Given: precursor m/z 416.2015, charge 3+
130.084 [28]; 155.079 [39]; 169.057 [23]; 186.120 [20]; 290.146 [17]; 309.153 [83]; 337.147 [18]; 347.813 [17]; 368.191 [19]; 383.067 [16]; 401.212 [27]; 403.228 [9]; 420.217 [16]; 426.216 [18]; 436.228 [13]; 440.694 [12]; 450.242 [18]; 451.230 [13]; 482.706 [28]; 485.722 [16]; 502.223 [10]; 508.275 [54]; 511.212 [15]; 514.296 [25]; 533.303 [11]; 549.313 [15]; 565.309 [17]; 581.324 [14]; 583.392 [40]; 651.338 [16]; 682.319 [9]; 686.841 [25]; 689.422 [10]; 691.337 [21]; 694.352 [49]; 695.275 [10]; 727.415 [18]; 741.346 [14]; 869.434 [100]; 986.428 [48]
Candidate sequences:
1) TDEGGTHVAGFR (90%)
Modified residues: none; Elemental formula: C52H79N17O19; Calculated monoisotopic mass: 1245.5738 Da; Precursor mass error: +7.1 ppm; Explained intensity: 5%; Bonds covered: 3 of 11; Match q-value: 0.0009; Protein: DNA topoisomerase (ATP-hydrolyzing) (CPM_0588, A0A1N5TKJ0); Observed mass: 1245.583 Da; Order taken from the database: T1-E3, G4-H7, A9-R12
Assignments:
mz,ion
450.242,y4+
549.313,y5+
451.230,y9++

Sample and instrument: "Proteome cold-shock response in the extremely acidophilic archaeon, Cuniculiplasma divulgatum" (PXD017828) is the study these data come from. The sample was taken from Cuniculiplasma divulgatum. Sample conditions: strain: S5 (JCM 30642T); material: cells; medium: modified DSMZ medium 88. Digestion was done with trypsin.